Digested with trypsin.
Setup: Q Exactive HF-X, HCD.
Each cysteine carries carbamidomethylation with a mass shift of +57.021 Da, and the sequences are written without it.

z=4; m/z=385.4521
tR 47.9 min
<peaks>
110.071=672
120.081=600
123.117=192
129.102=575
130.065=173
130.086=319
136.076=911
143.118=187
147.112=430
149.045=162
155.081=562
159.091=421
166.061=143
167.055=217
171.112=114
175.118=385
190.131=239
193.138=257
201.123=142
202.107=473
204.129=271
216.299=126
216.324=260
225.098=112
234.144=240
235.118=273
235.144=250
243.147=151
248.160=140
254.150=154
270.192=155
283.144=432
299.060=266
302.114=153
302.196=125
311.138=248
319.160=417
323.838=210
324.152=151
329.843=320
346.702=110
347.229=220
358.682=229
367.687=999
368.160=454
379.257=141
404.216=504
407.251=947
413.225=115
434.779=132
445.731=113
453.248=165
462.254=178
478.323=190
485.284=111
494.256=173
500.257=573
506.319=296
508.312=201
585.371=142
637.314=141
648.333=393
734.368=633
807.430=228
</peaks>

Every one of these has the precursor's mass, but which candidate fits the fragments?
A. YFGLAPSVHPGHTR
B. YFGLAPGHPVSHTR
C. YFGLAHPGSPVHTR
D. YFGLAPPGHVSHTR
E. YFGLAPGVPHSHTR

Which one? E, YFGLAPGVPHSHTR.

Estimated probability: 0.99
Annotation: 175.118 [y(1)], 413.225 [y(3)], 500.257 [y(4)], 637.314 [y(5)], 319.160 [y(5)++], 734.368 [y(6)], 367.687 [y(6)++], 445.731 [y(8)++], 494.256 [y(9)++], 329.843 [y(9)+++], 311.138 [b(2)], 368.160 [b(3)], 358.682 [y(6)-H2O++], 283.144 [a(2)], 254.150 [internal PGV], 110.071 [H immonium], 120.081 [F immonium], 136.076 [Y immonium]